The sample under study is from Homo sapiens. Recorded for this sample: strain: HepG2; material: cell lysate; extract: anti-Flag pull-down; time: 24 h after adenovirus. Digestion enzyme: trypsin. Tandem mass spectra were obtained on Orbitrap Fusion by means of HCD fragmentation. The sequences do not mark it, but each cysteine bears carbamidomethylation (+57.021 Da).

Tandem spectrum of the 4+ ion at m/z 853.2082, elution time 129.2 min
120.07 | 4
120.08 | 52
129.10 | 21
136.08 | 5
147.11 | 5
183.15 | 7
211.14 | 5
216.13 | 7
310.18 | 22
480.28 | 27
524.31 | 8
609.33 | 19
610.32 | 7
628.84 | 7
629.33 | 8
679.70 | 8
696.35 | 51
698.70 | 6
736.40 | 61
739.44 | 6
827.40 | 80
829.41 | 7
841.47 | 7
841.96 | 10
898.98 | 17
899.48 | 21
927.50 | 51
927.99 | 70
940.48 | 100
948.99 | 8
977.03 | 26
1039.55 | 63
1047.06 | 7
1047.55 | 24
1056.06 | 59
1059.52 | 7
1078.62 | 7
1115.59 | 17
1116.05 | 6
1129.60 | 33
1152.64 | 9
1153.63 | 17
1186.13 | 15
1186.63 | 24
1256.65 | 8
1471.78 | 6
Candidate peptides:
1) SKPIIAEPEIHGAQPLDGVTGFLVLMSEGLYK | 0.99
PTMs: none; Calculated mass: 3408.8003 Da; Precursor mass error: +1.0 ppm; Share of listed intensity explained: 83%; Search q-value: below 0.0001; Protein: TGF-beta-activated kinase 1 and MAP3K7-binding protein 1 (TAB1, Q15750); Protein positions: 263-294; Species: Homo sapiens; Residues the ladder does not order: S1-K2, P3-E7, P8-I10, H11-Q14, P15-L16, T20-G21, G29-L30
Fragment annotation: 147.11 (y1) | 310.18 (y2) | 480.28 (y4) | 609.33 (y5) | 696.35 (y6) | 827.40 (y7) | 940.48 (y8) | 1039.55 (y9) | 1152.64 (y10) | 216.13 (b2) | 739.44 (b7) | 1078.62 (b10) | 1471.78 (b14) | 736.40 (b14++) | 841.47 (b16++) | 898.98 (b17++) | 927.50 (b18++) | 977.03 (b19++) | 1056.06 (b21++) | 1129.60 (b22++) | 1186.13 (b23++) | 129.10 (y1-H2O) | 1047.06 (b21-H2O++) | 1047.55 (b21-NH3++) | 183.15 (internal PI-CO) | 211.14 (internal PI) | 524.31 (internal PIIAE) | 120.08 (F immonium) | 136.08 (Y immonium) | 841.96 (b16++ 13C) | 899.48 (b17++ 13C) | 1186.63 (b23++ 13C)